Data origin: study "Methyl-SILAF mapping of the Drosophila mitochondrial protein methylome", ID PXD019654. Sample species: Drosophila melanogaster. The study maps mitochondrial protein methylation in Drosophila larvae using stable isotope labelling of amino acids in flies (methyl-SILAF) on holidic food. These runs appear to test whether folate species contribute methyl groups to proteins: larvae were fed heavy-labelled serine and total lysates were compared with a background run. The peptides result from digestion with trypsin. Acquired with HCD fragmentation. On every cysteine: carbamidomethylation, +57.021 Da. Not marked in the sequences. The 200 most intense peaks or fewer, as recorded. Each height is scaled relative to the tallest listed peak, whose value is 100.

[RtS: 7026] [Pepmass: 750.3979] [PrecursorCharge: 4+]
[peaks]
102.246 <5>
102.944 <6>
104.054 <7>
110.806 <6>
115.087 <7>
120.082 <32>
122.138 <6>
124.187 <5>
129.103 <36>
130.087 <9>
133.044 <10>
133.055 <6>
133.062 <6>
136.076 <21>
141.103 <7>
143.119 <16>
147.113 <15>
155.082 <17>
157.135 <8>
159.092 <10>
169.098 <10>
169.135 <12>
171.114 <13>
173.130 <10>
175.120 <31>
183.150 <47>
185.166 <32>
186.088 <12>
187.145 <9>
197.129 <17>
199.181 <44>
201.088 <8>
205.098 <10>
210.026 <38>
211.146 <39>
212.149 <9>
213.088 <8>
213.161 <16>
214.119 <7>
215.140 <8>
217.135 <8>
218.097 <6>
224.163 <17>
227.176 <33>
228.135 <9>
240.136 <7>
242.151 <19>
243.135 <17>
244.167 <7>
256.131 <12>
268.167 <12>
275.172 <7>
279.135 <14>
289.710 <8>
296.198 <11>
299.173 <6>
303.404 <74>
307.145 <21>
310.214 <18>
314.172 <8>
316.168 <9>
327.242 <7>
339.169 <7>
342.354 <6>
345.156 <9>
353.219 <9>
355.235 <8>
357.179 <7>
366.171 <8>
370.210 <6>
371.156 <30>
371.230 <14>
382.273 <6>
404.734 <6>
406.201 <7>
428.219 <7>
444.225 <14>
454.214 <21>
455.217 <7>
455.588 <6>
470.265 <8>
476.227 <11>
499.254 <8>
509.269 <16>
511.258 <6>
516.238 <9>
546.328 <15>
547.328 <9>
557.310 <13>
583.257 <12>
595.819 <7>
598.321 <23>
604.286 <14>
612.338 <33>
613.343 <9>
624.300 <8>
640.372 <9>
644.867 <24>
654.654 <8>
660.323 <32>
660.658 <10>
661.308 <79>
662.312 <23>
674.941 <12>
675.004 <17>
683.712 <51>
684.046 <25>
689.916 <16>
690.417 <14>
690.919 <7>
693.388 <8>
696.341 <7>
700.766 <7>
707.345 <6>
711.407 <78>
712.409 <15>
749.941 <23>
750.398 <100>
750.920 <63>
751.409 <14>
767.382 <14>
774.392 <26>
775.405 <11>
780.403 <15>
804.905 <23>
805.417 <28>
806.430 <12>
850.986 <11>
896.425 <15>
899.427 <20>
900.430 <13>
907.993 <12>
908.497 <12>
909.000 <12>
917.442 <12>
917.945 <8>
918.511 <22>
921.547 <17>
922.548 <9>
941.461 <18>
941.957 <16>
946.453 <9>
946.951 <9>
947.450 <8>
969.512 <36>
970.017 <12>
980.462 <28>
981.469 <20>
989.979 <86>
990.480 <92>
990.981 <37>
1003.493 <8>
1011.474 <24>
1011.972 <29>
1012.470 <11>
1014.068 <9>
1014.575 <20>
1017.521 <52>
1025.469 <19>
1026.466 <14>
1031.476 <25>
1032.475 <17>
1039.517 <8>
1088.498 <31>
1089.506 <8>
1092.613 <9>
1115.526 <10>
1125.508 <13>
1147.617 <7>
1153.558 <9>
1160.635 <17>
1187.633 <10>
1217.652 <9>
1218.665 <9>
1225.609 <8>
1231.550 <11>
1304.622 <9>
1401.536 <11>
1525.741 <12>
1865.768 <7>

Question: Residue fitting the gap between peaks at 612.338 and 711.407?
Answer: A gap of 99.069 fits valine (V), residue mass 99.068.

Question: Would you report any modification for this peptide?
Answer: No modification to report.

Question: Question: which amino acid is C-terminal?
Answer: Lysine, symbol K.

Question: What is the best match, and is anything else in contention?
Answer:
1. VAAIEAGVPIVPGTDGPVTTKEEALEFCK | almost certain, 99%

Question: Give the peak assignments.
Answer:
| m/z | ion |
|---|---|
| 120.082 | imm. F |
| 129.103 | y1-H2O |
| 130.087 | y1-NH3 |
| 133.044 | imm. C(cam) |
| 143.119 | a2 |
| 147.113 | y1 |
| 171.114 | b2 |
| 228.135 | int AGV |
| 242.151 | b3 |
| 256.131 | int PGT |
| 307.145 | y2 |
| 310.214 | int VPI |
| 314.172 | int AIE |
| 327.242 | a4 |
| 355.235 | b4 |
| 357.179 | int EAGV |
| 371.156 | int PGTD |
| 454.214 | y3 |
| 455.217 | y3 13C |
| 583.257 | y4 |
| 612.338 | b7 |
| 613.343 | b7 13C |
| 660.323 | y18 3+ |
| 660.658 | y18 3+ 13C |
| 696.341 | y5 |
| 711.407 | b8 |
| 712.409 | b8 13C |
| 750.398 | precursor 4+ |
| 767.382 | y6 |
| 804.905 | y14 2+ |
| 896.425 | y7 |
| 921.547 | b10 |
| 922.548 | b10 13C |
| 941.461 | y17 2+ |
| 941.957 | y17 2+ 13C |
| 989.979 | y18 2+ |
| 990.480 | y18 2+ 13C |
| 990.981 | y18 2+ 13C2 |
| 1025.469 | y8 |
| 1026.466 | y8 13C |
| 1039.517 | y19 2+ |
| 1153.558 | y9 |

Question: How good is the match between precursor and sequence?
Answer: Calc. m/z 750.3915, error +8.5 ppm.